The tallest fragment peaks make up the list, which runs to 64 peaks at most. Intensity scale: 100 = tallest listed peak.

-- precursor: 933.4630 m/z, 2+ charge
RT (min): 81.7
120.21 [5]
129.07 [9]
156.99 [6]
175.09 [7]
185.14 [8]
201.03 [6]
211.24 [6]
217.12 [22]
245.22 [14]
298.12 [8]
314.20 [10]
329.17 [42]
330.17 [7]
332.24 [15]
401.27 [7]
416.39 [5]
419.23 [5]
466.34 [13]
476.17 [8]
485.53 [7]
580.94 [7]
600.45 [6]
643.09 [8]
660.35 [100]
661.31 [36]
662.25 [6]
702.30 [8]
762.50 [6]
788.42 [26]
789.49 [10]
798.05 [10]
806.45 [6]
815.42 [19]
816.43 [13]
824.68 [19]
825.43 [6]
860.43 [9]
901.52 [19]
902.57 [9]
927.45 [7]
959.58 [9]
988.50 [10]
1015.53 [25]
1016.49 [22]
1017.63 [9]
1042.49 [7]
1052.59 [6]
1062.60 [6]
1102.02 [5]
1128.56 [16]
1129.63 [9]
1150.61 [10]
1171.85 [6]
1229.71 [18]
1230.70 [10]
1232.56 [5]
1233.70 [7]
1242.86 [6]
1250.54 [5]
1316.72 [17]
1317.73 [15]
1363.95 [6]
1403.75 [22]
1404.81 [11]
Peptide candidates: {"MSPFSSTLNLQPSFPGR": 0.99}
Modified residues: none | Formula: C83H128N22O25S | Calculated monoisotopic mass: 1864.9142 Da | Error: -1.5 ppm | Bonds covered: 12 of 16 | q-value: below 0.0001 | Organism: Mus musculus | Observed mass: 1864.911 Da
Marked peaks:
- 120.21: F immonium
- 175.09: y(1)
- 201.03: b(2)-H2O
- 298.12: b(3)-H2O
- 329.17: y(3)
- 476.17: y(4)
- 660.35: y(6)
- 661.31: y(6) 13C
- 702.30: y(13)²⁺
- 788.42: y(7)
- 789.49: y(7) 13C
- 815.42: y(15)-H2O²⁺
- 824.68: y(15)²⁺
- 901.52: y(8)
- 902.57: y(8) 13C
- 1015.53: y(9)
- 1128.56: y(10)
- 1129.63: y(10) 13C
- 1229.71: y(11)
- 1230.70: y(11) 13C
- 1316.72: y(12)
- 1317.73: y(12) 13C
- 1403.75: y(13)
- 1404.81: y(13) 13C

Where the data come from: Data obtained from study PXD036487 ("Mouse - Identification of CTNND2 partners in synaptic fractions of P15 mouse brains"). The sample derives from Mus musculus. Sample conditions: strain: Swiss; material: brain synaptic membrane fraction; time: postnatal day 15. Digestion of the proteins employed trypsin. MS instrument: Orbitrap Fusion | fragmentation: HCD. Expect fragment mass errors of up to 0.5 m/z.